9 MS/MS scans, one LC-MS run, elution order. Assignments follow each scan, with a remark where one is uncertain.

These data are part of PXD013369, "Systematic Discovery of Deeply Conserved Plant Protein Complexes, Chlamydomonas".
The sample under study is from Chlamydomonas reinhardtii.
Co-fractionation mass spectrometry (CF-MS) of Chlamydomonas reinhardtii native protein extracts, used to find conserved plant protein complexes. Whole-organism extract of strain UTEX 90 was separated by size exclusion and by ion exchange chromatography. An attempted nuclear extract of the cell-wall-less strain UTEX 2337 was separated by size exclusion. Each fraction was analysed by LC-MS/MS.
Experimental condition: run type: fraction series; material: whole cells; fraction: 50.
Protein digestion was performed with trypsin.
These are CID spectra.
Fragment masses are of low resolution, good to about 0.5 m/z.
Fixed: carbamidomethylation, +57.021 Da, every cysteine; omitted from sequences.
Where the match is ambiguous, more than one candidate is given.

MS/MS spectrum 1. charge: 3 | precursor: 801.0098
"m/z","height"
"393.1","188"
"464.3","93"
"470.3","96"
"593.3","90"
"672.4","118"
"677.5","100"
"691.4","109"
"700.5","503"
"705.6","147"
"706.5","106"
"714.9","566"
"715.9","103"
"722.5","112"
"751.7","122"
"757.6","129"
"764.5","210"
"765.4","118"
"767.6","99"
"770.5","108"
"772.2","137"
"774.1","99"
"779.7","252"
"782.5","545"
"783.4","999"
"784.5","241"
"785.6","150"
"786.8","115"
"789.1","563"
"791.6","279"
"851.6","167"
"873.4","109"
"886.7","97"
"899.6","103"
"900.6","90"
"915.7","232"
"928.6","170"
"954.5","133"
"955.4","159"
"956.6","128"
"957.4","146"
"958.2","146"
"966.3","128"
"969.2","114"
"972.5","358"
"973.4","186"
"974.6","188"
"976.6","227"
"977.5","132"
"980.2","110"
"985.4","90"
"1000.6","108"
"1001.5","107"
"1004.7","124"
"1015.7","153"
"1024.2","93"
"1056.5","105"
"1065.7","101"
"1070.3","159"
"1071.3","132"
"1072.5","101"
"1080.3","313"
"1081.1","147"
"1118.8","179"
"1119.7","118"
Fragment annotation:
393.1	y3 +MSR
464.3	y4 +A
593.3	y5 +E
955.4	y8 +SM[Oxidation]Q
714.9	y13 2+
764.5	y14 2+ +V
928.6	y17 2+ +QEA
873.4	b8
972.5	b9 +V
969.2	b18 2+
1004.7	b19 2+ +A
1070.3	y9 or b20 2+
973.4	b9 13C
Interpretation: LTAQMQEAVGDDADSM[Oxidation]QEAMSR isolated at M+1
Confidence in the match: 0.90
Elemental formula: C93H154N28O40S3
Calculated monoisotopic mass: 2399.0039 Da
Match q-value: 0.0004
Measured neutral mass: 2400.008 Da (M+1 peak)
Order not shown by the fragments: L1-M5, Q6-A8, G10-D14, S15-Q17, M20-R22

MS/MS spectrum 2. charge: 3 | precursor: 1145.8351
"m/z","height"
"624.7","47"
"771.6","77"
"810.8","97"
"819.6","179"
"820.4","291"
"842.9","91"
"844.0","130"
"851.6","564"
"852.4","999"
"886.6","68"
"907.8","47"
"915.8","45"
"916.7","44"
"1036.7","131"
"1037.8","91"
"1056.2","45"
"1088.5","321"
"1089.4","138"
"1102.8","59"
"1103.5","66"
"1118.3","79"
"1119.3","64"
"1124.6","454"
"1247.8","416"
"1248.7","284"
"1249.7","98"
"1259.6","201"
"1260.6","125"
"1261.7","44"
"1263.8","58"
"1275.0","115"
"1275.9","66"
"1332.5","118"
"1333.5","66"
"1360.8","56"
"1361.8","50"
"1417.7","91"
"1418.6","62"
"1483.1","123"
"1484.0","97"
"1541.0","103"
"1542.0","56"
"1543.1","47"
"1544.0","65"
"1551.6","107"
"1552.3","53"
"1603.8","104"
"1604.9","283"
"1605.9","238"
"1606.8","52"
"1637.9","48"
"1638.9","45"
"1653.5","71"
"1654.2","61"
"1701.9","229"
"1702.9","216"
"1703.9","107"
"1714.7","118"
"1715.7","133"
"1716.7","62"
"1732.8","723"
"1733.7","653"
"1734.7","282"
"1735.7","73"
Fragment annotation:
1036.7	y8
1605.9	y13
852.4	y14 2+ +P
1088.5	y18 2+
1275.0	y21 2+ +EED
1332.5	y22 2+ +D
1483.1	y24 2+ +WD
1541.0	y25 2+ +D
886.6	b7
1259.6	b10 +EED
1417.7	b12 +GT
1603.8	b13 +W
1732.8	b14 +E
1551.6	b26 2+
1714.7	b14-H2O
1260.6	b10 13C
1418.6	b12 13C
1606.8	y13 13C
1715.7	b14-H2O 13C
1733.7	b14 13C
Interpretation: KPEDWDDEEDGTWEPPM[Oxidation]IPN[Deamidated]PEYKGEWK isolated at M+1
Confidence in the match: 0.70
Other possibilities: KPEDWDDEEDGTWEPPM[Oxidation]IPNPEYKGEWK isolated at M+2 (0.20)
Measured neutral mass: 3434.483 Da (M+1 peak)

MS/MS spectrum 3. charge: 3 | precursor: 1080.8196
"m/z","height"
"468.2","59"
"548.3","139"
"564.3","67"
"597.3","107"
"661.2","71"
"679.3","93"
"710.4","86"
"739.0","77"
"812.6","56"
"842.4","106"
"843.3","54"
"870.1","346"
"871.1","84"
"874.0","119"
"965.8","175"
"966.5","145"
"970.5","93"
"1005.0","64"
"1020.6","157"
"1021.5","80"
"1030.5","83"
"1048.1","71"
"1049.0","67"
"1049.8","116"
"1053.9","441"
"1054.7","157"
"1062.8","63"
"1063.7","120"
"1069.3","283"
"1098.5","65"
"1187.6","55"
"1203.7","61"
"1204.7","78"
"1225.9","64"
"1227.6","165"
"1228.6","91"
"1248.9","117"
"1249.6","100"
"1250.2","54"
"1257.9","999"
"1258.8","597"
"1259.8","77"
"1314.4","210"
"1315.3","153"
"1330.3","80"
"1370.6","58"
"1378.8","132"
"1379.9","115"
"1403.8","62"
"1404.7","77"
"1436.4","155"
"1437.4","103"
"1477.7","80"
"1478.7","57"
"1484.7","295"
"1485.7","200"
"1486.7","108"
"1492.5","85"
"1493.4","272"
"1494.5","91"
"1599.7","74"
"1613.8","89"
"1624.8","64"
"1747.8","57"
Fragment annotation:
564.3	y4
679.3	y5 +D
842.4	y6 +Y
970.5	y7 +Q
1098.5	y8 +Q
1227.6	y9 +E
1484.7	y12 +GTV
1599.7	y13 +N[Deamidated]
874.0	y14 2+ +F
1020.6	y17 2+ +HGV
1257.9	y21 2+
1314.4	y22 2+ +L
1378.8	y23 2+ +E
1436.4	y24 2+ +D
1492.5	y25 2+ +L
468.2	b4-NH3
597.3	b5-NH3
710.4	b6-NH3
1477.7	b13-NH3
739.0	b13-H2O 2+
1624.8	b14-NH3
870.1	b15-H2O 2+
1330.3	b23-H2O 2+
843.3	y6 13C
1228.6	y9 13C
1478.7	b13-NH3 13C
1485.7	y12 13C
Interpretation: QQLDELPM[Oxidation]MVHGVFN[Deamidated]GTVEQQYDCTQR
Confidence in the match: 0.98
Elemental formula: C136H210N38O48S3
Calculated monoisotopic mass: 3239.4322 Da
Precursor error: +1.5 ppm
Measured neutral mass: 3239.437 Da
Order not shown by the fragments: P7-V10, H11-V13, G16-V18, C24-R27

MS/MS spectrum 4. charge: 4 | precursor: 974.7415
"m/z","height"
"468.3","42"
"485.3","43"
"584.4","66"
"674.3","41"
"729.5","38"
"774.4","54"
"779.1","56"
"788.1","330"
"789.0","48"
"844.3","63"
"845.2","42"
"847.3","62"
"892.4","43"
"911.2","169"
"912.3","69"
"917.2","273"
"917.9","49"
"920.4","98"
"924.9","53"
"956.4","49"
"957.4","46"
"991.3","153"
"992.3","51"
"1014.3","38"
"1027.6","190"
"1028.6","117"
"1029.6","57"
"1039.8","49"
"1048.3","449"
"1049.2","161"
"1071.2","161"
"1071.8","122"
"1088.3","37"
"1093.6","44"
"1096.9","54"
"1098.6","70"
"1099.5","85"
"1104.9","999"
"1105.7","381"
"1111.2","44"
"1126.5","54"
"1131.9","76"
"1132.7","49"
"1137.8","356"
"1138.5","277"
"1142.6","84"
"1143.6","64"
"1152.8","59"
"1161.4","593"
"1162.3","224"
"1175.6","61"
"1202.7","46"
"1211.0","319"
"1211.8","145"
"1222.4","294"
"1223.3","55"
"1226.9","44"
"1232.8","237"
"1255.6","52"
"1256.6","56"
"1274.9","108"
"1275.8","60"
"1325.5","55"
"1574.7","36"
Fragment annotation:
1098.6	y9
911.2	y16 2+
991.3	y17 2+ +C
1048.3	y18 2+ +N
1161.4	y20 2+ +II
1211.0	y21 2+ +V
1274.9	y22 2+ +Q
1325.5	y23 2+ +T
1071.2	y28 3+
1137.8	y30 3+ +VT
485.3	b5
584.4	b6 +V
1574.7	b15
788.1	b15 2+
468.3	b5-NH3
1104.9	y19 2+ or y29 3+
Interpretation: TVGNIVTGNDM[Oxidation]QTQVIINCGALACLHNLLMTNHKK isolated at M+1
Confidence in the match: 0.35
Other possibilities: TVGNIVTGNDM[Oxidation]QTQVIINCGALACLHN[Deamidated]LLMTNHKK (0.20); TVGNIVTGNDM[Oxidation]QTQVIINCGALACLHNLLMTN[Deamidated]HKK (0.20); TVGNIVTGNDM[Oxidation]QTQVIIN[Deamidated]CGALACLHNLLMTNHKK (0.15)
Measured neutral mass: 3894.937 Da (M+1 peak)

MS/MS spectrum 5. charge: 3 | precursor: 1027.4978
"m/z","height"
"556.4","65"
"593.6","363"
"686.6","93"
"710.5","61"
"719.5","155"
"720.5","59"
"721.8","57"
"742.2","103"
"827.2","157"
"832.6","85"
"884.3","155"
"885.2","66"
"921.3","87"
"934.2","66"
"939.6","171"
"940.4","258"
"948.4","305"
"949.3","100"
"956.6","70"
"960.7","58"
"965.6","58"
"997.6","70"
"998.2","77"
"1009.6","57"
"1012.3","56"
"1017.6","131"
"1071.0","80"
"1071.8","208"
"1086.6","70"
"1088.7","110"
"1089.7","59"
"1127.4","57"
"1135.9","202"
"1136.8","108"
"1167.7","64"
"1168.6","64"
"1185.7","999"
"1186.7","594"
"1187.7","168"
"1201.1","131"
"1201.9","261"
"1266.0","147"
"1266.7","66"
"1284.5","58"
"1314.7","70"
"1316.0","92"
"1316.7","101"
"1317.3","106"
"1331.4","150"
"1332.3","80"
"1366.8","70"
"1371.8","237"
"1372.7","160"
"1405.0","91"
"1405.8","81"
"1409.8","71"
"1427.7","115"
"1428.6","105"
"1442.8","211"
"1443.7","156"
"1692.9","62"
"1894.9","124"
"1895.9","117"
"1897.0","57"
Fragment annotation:
556.4	y4
719.5	y5 +Y
832.6	y6 +I
960.7	y7 +Q
1017.6	y8 +G
1088.7	y9 +A
1185.7	y10 +P
1314.7	y11 +E
1371.8	y12 +G
686.6	y12 2+
1442.8	y13 +A
827.2	y15 2+ +PI
884.3	y16 2+ +N
997.6	y18 2+ +VK
1135.9	y20 2+ +EF
1201.1	y21 2+ +M
1266.0	y22 2+ +E
1086.6	b8
1427.7	b11 +VKN
1894.9	b16
1331.4	b23 2+
1405.0	b24 2+ +F
593.6	y10 2+ or b9 2+
948.4	y17 2+ or b16 2+
720.5	y5 13C
1089.7	y9 13C
1186.7	y10 13C
1372.7	y12 13C
1428.6	b11 13C
1443.7	y13 13C
1895.9	b16 13C
Interpretation: FDWTEMEFVKNPIAGEPAGQIYHFPR isolated at M+1
Confidence in the match: 0.95
Other possibilities: FDWTEMEFVKN[Deamidated]PIAGEPAGQIYHFPR (0.05)
Elemental formula: C144H203N35O39S
Calculated monoisotopic mass: 3078.4698 Da
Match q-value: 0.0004
Measured neutral mass: 3079.472 Da (M+1 peak)
Order not shown by the fragments: F1-T4, E7-F8, V9-K10, P12-I13, P25-R26

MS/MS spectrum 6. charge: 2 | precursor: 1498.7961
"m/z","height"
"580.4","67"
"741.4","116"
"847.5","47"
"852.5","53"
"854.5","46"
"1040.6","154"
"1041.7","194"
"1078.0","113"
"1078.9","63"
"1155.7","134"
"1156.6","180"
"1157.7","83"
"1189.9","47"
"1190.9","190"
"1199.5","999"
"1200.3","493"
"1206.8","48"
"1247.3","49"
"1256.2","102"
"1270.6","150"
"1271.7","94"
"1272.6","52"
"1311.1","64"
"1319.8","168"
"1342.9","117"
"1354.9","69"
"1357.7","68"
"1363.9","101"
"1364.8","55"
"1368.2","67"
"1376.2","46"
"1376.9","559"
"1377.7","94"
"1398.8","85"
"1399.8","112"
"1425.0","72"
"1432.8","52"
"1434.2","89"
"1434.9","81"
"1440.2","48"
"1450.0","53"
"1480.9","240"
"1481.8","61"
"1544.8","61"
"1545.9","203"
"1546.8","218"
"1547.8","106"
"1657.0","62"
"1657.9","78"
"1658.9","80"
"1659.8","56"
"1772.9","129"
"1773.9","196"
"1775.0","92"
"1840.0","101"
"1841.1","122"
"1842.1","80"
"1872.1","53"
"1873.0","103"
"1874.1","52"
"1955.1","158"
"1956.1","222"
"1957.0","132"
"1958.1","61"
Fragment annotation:
741.4	y6
854.5	y7 +I
1040.6	y9 +SV
1155.7	y10 +D
1270.6	y11 +D
1398.8	y12 +K
1545.9	y13 +F
1658.9	y14 +I
1773.9	y15 +N[Deamidated]
1873.0	y16 +V
1199.5	y21 2+
1256.2	y22 2+ +I
1363.9	y24 2+ +NT
1956.1	b18
1376.9	b25 2+
1190.9	y21-H2O 2+
1247.3	y22-H2O 2+
1354.9	y24-H2O 2+
580.4	b6-H2O
847.5	b9-H2O
1432.8	b14-H2O
1319.8	b13-H2O or b24 2+
1271.7	y11 13C
1546.8	y13 13C
1659.8	y14 13C
1775.0	y15 13C
1874.1	y16 13C
1957.0	b18 13C
Interpretation: LGVNTIPGIEEVN[Deamidated]IFKDDSVIHFVNPK isolated at M+1
Confidence in the match: 0.70
Other possibilities: LGVNTIPGIEEVNIFKDDSVIHFVN[Deamidated]PK isolated at M+1 (0.15)
Measured neutral mass: 2995.578 Da (M+1 peak)

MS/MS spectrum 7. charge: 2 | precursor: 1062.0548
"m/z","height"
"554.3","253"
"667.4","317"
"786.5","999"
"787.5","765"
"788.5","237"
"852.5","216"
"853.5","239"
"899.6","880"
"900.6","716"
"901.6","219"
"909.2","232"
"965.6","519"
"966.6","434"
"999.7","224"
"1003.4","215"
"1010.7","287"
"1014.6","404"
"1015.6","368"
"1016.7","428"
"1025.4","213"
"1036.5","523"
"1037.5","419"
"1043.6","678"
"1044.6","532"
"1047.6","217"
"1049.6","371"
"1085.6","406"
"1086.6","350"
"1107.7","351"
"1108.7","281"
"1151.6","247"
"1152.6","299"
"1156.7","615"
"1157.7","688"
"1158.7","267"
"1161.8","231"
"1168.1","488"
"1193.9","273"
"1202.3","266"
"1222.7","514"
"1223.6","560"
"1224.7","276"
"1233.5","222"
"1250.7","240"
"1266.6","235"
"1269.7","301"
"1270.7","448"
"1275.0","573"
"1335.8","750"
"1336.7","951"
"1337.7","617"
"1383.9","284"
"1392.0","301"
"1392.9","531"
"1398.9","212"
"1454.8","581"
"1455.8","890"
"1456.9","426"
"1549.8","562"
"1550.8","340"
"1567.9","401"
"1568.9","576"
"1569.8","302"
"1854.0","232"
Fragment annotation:
786.5	y7
899.6	y8 +L
1014.6	y9 +D
1085.6	y10 +A
1156.7	y11 +A
1269.7	y12 +L
1454.8	y14 +GQ
1567.9	y15 +L
554.3	b5
667.4	b6 +L
852.5	b8 +GQ
965.6	b9 +L
1036.5	b10 +A
1107.7	b11 +A
1222.7	b12 +D
1335.8	b13 +L
1037.5	b10 13C
1086.6	y10 13C
1108.7	b11 13C
Interpretation: HMDAVLGQLAADLPGLACLR isolated at M+2
Confidence in the match: 0.90
Elemental formula: C91H153N27O27S2
Calculated monoisotopic mass: 2120.0871 Da
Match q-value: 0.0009
Measured neutral mass: 2122.095 Da (M+2 peak)
Order not shown by the fragments: H1-V5, G7-Q8, P14-R20

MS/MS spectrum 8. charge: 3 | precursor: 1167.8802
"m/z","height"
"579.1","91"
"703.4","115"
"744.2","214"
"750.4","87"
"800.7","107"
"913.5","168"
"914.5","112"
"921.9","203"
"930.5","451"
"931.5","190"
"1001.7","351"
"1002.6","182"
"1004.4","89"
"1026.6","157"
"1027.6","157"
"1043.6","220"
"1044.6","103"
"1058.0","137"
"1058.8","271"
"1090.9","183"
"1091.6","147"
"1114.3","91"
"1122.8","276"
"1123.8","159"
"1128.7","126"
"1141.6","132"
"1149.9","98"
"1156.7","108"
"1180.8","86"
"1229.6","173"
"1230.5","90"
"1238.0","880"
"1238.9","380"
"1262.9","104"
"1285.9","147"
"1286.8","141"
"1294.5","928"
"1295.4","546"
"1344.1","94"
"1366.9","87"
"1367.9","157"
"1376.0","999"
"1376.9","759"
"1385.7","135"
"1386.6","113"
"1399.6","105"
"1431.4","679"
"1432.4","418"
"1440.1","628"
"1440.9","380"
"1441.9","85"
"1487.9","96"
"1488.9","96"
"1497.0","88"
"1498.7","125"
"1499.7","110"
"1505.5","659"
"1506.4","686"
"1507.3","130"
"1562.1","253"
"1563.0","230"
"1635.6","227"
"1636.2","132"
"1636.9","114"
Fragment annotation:
703.4	y5
930.5	y7 +NI
1043.6	y8 +I
1156.7	y9 +L
579.1	y9 2+
744.2	y12 2+ +CGL
800.7	y13 2+ +I
921.9	y15 2+ +N[Deamidated]Q
1001.7	y16 2+ +C
1058.8	y17 2+ +L
1180.8	y19 2+ +DE
1238.0	y20 2+ +D
1294.5	y21 2+ +L
1376.0	y22 2+ +Y
1440.1	y23 2+ +Q
1505.5	y24 2+ +M
1004.4	y24 3+
1562.1	y25 2+ +L
1635.6	y26 2+ +F
1090.9	y26 3+
750.4	b6
913.5	b7 +Y
1026.6	b8 +L
1141.6	b9 +D
1385.7	b11 +DE
1498.7	b12 +L
1399.6	b23 2+
914.5	b7 13C
931.5	y7 13C
1044.6	y8 13C
1386.6	b11 13C
1499.7	b12 13C
Interpretation: MVFLMQYLDDELCN[Deamidated]QICGLLINIHM[Oxidation]EDR isolated at M+1
Confidence in the match: 0.60
Other possibilities: MVFLMQYLDDELCNQ[Deamidated]ICGLLINIHM[Oxidation]EDR isolated at M+1 (0.20); MVFLMQYLDDELCNQICGLLIN[Deamidated]IHM[Oxidation]EDR isolated at M+1 (0.10)
Measured neutral mass: 3500.619 Da (M+1 peak)

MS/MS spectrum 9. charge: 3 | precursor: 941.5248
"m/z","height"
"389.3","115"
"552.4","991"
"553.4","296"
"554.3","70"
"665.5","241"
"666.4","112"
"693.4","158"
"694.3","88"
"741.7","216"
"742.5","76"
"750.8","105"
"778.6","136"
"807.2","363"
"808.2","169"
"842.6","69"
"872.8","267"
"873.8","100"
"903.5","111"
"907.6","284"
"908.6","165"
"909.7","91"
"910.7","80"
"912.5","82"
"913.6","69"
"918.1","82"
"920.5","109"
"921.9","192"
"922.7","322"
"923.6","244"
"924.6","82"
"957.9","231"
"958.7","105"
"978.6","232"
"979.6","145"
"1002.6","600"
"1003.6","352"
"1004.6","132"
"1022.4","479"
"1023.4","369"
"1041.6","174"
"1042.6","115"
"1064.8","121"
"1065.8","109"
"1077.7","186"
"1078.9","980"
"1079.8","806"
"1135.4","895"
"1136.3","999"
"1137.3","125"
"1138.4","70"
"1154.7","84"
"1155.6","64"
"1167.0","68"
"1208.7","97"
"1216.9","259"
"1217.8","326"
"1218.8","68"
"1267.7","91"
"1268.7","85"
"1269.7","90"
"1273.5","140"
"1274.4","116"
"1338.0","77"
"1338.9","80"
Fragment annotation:
389.3	y3 +LEK
552.4	y4 +Y
665.5	y5 +L
778.6	y6 +L
907.6	y7 +E
978.6	y8 +A
1077.7	y9 +V
1208.7	y10 +M
1064.8	y19 2+
1167.0	y21 2+ +GM[Oxidation]
693.4	b6
903.5	b8 +PL
1002.6	b9 +V
1269.7	b12 +PAV
750.8	b14 2+ +TE
807.2	b15 2+ +L
872.8	b16 2+ +M
957.9	b18 2+ +VA
1022.4	b19 2+ +E
1078.9	b20 2+ +L
1135.4	b21 2+ +L
1216.9	b22 2+ +Y
1273.5	b23 2+ +L
1338.0	b24 2+ +E
741.7	b14-H2O 2+
553.4	y4 13C
666.4	y5 13C
694.3	b6 13C
908.6	y7 13C
979.6	y8 13C
1003.6	b9 13C
Interpretation: IVYLGM[Oxidation]PLVPAVTELMVAELLYLEK isolated at M+2
Confidence in the match: 0.99
Elemental formula: C133H218N26O36S2
Calculated monoisotopic mass: 2819.5468 Da
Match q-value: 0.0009
Measured neutral mass: 2821.553 Da (M+2 peak)
Order not shown by the fragments: I1-L4, G5-M6, P7-L8, P10-V12, T13-E14